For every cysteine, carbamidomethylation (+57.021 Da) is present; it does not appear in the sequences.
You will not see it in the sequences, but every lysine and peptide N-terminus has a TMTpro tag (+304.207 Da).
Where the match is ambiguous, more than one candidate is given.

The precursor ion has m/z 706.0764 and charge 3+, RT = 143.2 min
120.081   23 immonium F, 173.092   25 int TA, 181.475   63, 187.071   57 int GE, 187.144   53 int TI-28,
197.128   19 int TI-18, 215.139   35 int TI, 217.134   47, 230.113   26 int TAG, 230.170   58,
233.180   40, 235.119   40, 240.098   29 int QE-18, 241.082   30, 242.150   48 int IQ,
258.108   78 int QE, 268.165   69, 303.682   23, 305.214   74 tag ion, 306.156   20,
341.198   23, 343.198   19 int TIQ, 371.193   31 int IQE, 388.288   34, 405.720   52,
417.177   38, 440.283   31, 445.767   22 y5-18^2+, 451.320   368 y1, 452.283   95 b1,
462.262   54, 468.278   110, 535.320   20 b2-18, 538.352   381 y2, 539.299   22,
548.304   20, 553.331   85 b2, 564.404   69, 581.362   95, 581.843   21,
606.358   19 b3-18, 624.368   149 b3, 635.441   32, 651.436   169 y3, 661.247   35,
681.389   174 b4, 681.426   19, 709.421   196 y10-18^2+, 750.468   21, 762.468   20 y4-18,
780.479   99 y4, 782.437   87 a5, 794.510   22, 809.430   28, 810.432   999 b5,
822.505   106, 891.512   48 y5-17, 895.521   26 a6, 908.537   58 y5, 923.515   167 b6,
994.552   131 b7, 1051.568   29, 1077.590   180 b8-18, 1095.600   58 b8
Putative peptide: FTAGEIATIQELSK
Conf.: very strong
Formula: C83[13C]14H160N18[15N]4O29; Calculated monoisotopic mass: 2115.2073 Da; Error: +0.0 ppm; Cleavages seen: 13 of 13; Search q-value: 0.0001; From protein: Intraflagellar transport-associated protein (Iftap, Q9CQI4); Residues: 216-229; Organism: Mus musculus; Observed mass: 2115.207 Da

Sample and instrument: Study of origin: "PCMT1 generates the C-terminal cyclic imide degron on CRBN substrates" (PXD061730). Species listed for the study: Homo sapiens and Mus musculus. The sample: run type: fraction series; material: hippocampus; tmt channels: wild type and Crbn knockout mice (4 each); fraction: 14. Cleaved with trypsin. The fragmentation method was HCD, and the measurements were made on Orbitrap Eclipse.